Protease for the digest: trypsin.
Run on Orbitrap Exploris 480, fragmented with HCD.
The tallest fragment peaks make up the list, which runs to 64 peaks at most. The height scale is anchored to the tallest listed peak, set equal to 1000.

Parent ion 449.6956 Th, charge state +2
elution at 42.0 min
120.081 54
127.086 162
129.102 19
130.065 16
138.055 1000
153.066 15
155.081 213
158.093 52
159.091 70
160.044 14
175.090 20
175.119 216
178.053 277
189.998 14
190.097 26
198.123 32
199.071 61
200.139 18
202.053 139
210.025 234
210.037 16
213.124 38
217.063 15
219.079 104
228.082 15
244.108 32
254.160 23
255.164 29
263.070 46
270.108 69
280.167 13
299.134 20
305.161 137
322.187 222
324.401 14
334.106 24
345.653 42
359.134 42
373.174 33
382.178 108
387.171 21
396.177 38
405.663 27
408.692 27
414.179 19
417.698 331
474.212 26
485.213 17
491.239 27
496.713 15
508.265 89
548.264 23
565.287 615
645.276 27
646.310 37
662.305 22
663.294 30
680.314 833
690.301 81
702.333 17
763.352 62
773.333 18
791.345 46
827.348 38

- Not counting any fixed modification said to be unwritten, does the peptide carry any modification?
  Yes, it is modified: oxidation on M2.

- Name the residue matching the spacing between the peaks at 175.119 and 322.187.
  The gap is 147.068, which matches phenylalanine (F), residue mass 147.068.

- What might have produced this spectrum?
  AM[+15.9949]DGWFR (secure)

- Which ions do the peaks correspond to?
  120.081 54 [imm. F]
127.086 162 [?]
129.102 19 [?]
130.065 16 [?]
138.055 1000 [?]
153.066 15 [?]
155.081 213 [b2-CH4SO]
158.093 52 [y1-NH3]
159.091 70 [imm. W]
160.044 14 [?]
175.090 20 [?]
175.119 216 [y1]
178.053 277 [?]
189.998 14 [?]
190.097 26 [?]
198.123 32 [?]
199.071 61 [?]
200.139 18 [?]
202.053 139 [?]
210.025 234 [?]
210.037 16 [?]
213.124 38 [?]
217.063 15 [?]
219.079 104 [b2]
228.082 15 [?]
244.108 32 [internal-GW]
254.160 23 [?]
255.164 29 [?]
263.070 46 [internal-M[+15.9949]D]
270.108 69 [b3-CH4SO]
280.167 13 [?]
299.134 20 [?]
305.161 137 [y2-NH3]
322.187 222 [y2]
324.401 14 [?]
334.106 24 [b3]
345.653 42 [?]
359.134 42 [internal-DGW]
373.174 33 [?]
382.178 108 [y6-CH4SO(2+)]
387.171 21 [?]
396.177 38 [?]
405.663 27 [y6-NH3(2+)]
408.692 27 [?]
414.179 19 [y6(2+)]
417.698 331 [precursor-CH4SO(2+)]
474.212 26 [?]
485.213 17 [?]
491.239 27 [y3-NH3]
496.713 15 [?]
508.265 89 [y3]
548.264 23 [y4-NH3]
565.287 615 [y4]
645.276 27 [?]
646.310 37 [?]
662.305 22 [y5-H2O]
663.294 30 [y5-NH3]
680.314 833 [y5]
690.301 81 [?]
702.333 17 [?]
763.352 62 [y6-CH4SO]
773.333 18 [?]
791.345 46 [?]
827.348 38 [y6]

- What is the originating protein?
  Trypsin inhibitor A (KTI3, P01070, Glycine max), residues 137 to 143; number of other genes with the same peptide: 7.

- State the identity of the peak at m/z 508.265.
  The ion y3 accounts for m/z 508.265: the last 3 residues (WFR), charge 1+.

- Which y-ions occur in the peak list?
  y1, y2, y3, y4, y5 and y6.

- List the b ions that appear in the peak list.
  b2 and b3.